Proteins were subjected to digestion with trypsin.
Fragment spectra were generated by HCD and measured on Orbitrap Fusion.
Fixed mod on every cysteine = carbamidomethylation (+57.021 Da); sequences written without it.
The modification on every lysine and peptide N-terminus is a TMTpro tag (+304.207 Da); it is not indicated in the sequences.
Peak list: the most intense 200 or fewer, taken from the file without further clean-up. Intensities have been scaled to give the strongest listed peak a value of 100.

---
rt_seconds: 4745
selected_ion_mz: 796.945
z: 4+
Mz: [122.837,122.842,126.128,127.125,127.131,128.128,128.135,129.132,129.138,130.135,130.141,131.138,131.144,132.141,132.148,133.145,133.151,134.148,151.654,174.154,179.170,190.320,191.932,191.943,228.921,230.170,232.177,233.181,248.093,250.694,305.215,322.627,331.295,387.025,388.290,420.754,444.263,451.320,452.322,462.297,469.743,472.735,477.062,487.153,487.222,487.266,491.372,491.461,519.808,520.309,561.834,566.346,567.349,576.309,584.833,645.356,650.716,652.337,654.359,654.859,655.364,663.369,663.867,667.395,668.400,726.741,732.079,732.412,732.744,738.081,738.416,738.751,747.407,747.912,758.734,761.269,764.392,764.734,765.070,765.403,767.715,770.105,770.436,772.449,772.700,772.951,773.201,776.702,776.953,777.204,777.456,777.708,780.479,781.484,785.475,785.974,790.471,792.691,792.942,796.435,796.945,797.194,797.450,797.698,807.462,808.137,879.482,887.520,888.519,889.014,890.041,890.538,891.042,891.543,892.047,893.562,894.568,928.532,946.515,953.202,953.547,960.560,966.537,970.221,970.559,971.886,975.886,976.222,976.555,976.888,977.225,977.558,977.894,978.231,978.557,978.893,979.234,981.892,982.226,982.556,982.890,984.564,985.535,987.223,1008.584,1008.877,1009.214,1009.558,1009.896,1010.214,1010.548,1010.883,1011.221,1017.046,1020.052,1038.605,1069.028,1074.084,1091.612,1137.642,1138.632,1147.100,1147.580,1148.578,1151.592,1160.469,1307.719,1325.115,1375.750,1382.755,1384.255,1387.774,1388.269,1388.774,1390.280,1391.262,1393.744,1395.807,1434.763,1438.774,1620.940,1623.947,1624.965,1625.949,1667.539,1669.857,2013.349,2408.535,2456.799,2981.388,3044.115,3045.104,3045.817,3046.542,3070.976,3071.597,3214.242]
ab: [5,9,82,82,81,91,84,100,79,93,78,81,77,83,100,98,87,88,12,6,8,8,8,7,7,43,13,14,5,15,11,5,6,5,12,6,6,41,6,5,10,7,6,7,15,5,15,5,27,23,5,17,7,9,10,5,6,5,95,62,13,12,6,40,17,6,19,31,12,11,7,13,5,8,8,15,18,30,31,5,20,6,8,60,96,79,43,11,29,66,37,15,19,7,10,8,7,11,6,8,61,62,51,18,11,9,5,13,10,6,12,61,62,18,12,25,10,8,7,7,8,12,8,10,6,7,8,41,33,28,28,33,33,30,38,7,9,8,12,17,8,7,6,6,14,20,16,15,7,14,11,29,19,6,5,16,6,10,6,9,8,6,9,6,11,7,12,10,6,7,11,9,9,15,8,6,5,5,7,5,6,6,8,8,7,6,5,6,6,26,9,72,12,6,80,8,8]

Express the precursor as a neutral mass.
By the relation M = (m/z − 1.00728) × 4, M is 3183.751 Da.

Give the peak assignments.
tag reporter (126.128), tag reporter (127.125), tag reporter (127.131), tag reporter (128.128), tag reporter (128.135), tag reporter (129.132), tag reporter (129.138), tag reporter (130.135), tag reporter (130.141), tag reporter (131.138), tag reporter (131.144), tag reporter (132.141), tag reporter (132.148), tag reporter (133.145), tag reporter (133.151), tag reporter (134.148), cleaved tag (305.215), y1 (451.320), y1 isotope (452.322), b3++ (462.297), b4++ (519.808), b4++ isotope (520.309), y2 (566.346), y2 isotope (567.349), y11+++ (654.359), y3 (667.395), y3 isotope (668.400), b12+++ (764.734), b12+++ isotope (765.070), b12+++ 2nd isotope (765.403), precursor-H3PO4++++ (772.449), precursor-H3PO4++++ isotope (772.700), precursor-H3PO4++++ 2nd isotope (772.951), precursor-H3PO4++++ 3rd isotope (773.201), y8-NH3++ (776.953), y8-NH3++ isotope (777.456), y4 (780.479), y4 isotope (781.484), y8++ (785.475), y8++ isotope (785.974), precursor-NH3++++ (792.691), precursor-NH3++++ isotope (792.942), precursor++++ (796.945), precursor++++ isotope (797.194), precursor++++ 2nd isotope (797.450), precursor++++ 3rd isotope (797.698), PIKED internal (887.520), PIKED internal isotope (888.519), y10++ (890.538), y10++ isotope (891.042), y10++ 2nd isotope (891.543), y10++ 3rd isotope (892.047), y5 (893.562), y5 isotope (894.568), y12-H3PO4++ (960.560), y6 (1008.584), b4 (1038.605), y13++ (1074.084), y7 (1137.642), b7-H3PO4 (1307.719)

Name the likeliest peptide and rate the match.
GKEDEGT[Phospho]PIKEDIITDK
Probability: 99%

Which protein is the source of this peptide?
Sodium channel protein type 2 subunit alpha (Scn2a, B1AWN6), residues 1938 to 1954.

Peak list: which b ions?
b3, b4 and b12.

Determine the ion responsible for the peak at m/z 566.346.
The annotation at m/z 566.346 is y2, which stands for the last 2 residues (DK), charge 1+.